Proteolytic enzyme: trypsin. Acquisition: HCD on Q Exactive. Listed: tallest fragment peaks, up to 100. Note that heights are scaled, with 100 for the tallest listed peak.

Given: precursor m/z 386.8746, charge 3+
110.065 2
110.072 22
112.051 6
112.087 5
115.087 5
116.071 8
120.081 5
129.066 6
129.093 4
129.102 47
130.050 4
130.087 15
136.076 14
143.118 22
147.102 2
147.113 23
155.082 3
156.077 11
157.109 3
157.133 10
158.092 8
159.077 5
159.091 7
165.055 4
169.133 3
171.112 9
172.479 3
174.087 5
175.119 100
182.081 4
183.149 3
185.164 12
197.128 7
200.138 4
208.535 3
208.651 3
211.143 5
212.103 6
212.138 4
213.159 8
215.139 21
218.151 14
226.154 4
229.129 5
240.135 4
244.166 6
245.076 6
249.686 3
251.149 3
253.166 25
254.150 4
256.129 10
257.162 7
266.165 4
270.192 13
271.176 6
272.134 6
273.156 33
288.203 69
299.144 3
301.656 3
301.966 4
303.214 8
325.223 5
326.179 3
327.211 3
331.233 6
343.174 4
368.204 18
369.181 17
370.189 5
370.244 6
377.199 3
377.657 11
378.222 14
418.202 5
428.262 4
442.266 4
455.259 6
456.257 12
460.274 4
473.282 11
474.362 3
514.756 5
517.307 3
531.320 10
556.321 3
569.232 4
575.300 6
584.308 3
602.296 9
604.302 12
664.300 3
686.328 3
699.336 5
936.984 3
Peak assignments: imm R-NH3 = 112.087, y1-H2O = 129.102, y1-NH3 = 130.087, y1 = 147.113, y2-H2O = 200.138, y2 = 218.151, b2-NH3 = 253.166, b2 = 270.192, b3 = 327.211, y3 = 331.233, y6-H2O++ = 343.174, a4 = 428.262, y4-H2O = 442.266, b4 = 456.257, y4 = 460.274, y9-NH3++ = 514.756, a5 = 556.321, y5 = 575.300, b5 = 584.308, y6-NH3 = 686.328, b6 = 699.336
Sequence: IRGEQDELAK
Chance of being right: 99%
Elemental formula: C48H83N15O18
Precursor mass error: -1.8 ppm
Explained intensity: 23%
Order not shown by the fragments: I1-R2